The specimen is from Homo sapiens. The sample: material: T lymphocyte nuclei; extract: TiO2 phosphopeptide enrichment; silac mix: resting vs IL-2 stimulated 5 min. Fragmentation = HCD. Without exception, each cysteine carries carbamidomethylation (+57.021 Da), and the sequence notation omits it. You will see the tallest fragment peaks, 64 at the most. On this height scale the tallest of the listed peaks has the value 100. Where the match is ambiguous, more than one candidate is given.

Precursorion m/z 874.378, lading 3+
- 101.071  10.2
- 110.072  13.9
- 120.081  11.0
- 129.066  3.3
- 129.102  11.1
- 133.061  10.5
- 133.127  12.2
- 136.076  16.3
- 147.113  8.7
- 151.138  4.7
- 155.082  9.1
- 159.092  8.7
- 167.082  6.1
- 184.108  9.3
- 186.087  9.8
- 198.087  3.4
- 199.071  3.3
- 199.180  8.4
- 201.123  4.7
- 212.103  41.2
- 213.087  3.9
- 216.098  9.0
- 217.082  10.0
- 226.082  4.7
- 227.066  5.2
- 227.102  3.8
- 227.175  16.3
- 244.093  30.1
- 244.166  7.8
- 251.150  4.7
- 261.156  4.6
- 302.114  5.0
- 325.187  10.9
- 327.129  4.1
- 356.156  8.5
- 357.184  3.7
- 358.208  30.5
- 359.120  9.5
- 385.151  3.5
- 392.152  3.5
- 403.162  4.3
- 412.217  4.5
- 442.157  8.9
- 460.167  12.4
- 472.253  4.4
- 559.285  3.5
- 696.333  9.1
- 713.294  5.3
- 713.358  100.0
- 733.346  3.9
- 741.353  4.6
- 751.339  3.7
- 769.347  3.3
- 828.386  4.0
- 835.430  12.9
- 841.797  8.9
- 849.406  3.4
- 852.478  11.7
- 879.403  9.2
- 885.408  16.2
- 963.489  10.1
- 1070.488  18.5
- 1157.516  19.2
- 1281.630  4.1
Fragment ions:
mz,ion
147.113,y1
261.156,y2
358.208,y3
472.253,y4
559.285,y5
713.358,y7
357.184,y7²⁺
828.386,y8
885.408,y9
1070.488,y11
1157.516,y12
741.353,y15²⁺
244.093,b2
359.120,b3
460.167,b4
129.102,y1-H2O
696.333,y7-NH3
226.082,b2-H2O
227.066,b2-NH3
442.157,b4-H2O
216.098,a2
155.082,PG internal
184.108,NP-CO internal
186.087,GQ internal
199.071,DT-H2O internal
201.123,LS internal
212.103,NP internal
213.087,DP internal
217.082,DT internal
302.114,WD internal
325.187,PNL internal
327.129,GDPG internal
356.156,PGSN internal
385.151,DTW-H2O internal
403.162,DTW internal
412.217,PNLS internal
101.071,imm Q
136.076,imm Y
159.092,imm W
Leading candidate: DQDTWDYTNPNLSGQGDPGSNPNK isolated at M+1 (good)
Mods: none; Share of listed intensity explained: 72%; Backbone bonds with an ion: 14 of 23; Neutral mass: 2620.112 Da (M+1 peak)